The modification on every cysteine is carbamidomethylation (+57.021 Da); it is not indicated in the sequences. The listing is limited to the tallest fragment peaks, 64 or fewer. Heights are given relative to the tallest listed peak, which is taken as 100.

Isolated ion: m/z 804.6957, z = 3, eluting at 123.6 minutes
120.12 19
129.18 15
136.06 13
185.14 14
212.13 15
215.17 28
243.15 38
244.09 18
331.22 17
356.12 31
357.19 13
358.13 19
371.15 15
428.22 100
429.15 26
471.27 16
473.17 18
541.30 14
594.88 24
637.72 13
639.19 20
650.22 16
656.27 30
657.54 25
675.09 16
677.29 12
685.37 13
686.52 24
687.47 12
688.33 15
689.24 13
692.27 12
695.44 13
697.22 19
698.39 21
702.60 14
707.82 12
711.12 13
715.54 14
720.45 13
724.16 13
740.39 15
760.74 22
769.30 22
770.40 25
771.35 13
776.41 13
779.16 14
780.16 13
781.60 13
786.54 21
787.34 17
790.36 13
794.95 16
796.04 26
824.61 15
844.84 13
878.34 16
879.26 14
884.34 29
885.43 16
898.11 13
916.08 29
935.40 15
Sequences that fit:
  IEDLNEGMDFDTM[Oxidation]DIDLPPSK as its M+1 isotope - toss-up
  IEDLNEGM[Oxidation]DFDTMDIDLPPSK as its M+1 isotope - long shot
The peaks do not settle the modification site.
Protein match: Cohesin subunit SA-2 (Stag2, O35638) | Precursor neutral mass: 2411.065 Da (M+1 peak)
Fragment ions (top candidate):
120.12  imm. F
243.15  b2
331.22  y3
358.13  b3
428.22  y4
429.15  y4 isotope
471.27  b4
541.30  y5
656.27  y6
769.30  y7
878.34  b15++
884.34  y8 or b8-H2O

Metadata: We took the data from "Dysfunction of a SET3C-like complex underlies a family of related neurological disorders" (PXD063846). Origin (species): Mus musculus. Experimental condition: material: cells; treatment: bait: wild-type EGFP-ANKRD11. enzyme=trypsin. Dissociation method: HCD. The fragment scans are low resolution (about ±0.5 m/z).